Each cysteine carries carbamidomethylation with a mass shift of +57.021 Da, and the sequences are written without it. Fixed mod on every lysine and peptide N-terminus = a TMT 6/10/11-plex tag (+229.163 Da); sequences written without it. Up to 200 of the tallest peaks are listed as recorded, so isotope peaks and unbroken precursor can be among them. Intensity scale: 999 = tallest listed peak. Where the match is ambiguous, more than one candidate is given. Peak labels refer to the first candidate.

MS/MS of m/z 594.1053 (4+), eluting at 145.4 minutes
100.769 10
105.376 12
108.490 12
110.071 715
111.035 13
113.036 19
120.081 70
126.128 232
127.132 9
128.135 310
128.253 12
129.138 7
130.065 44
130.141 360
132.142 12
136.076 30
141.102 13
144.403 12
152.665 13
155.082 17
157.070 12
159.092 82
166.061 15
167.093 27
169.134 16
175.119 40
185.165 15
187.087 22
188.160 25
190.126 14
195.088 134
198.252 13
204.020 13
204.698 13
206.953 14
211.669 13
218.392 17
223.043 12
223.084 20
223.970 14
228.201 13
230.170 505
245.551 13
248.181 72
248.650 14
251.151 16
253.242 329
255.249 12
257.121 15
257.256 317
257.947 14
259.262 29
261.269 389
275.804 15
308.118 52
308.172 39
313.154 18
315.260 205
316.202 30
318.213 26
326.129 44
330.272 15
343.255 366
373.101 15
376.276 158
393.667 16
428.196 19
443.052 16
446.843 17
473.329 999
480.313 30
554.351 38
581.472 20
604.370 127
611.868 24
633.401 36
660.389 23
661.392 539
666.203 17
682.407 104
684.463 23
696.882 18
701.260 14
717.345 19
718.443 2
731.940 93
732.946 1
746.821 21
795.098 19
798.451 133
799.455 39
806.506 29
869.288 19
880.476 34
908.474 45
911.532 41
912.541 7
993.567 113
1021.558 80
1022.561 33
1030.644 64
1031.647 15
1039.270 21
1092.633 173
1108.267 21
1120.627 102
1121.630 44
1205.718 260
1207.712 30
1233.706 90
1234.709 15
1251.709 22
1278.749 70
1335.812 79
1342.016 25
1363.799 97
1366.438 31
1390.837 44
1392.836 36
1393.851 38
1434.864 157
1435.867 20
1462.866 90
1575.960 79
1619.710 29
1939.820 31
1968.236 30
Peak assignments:
376.276 → y1 +K
473.329 → y2 +P
604.370 → y3 +M
661.392 → y4 +G
798.451 → y5 +H
911.532 → y6 +I
343.255 → b1 +I
554.351 → b4 +PGG
1363.799 → b11
682.407 → b11 2+
1462.866 → b12 +V
731.940 → b12 2+
1575.960 → b13 +I
806.506 → b6-NH3
1233.706 → b10-NH3
315.260 → a1
1335.812 → a11
155.082 → internal PG
167.093 → internal HG-CO
195.088 → internal HG
251.151 → internal IH
308.172 → internal IHG
326.129 → internal HGM
428.196 → internal PGSW
110.071 → Imm-H
159.092 → Imm-W
230.170 → whole tag
126.128 → tag reporter
127.132 → tag reporter
128.135 → tag reporter
129.138 → tag reporter
130.141 → tag reporter
799.455 → y5 isotope
912.541 → y6 isotope
1234.709 → b10-NH3 isotope
Assignment: IPGGIRPGSWIVIHGMPK
ID confidence: 0.99
Modifications: only the fixed ones
Chemical formula: C105[13C]8H183N27[15N]2O24S
Precursor error: +0.0 ppm
Intensity explained: 60%
Protein match: Galectin 1 (A0A0C5Q4E5)
Position in protein: 427-444

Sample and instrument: Sample origin: Mytilus galloprovincialis. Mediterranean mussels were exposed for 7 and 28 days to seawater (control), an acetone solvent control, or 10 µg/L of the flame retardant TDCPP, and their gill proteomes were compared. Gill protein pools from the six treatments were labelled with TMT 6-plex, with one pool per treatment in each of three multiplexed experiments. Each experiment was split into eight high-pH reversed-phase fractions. Enzymatic digestion was performed using trypsin. Data were collected on LTQ Orbitrap Elite.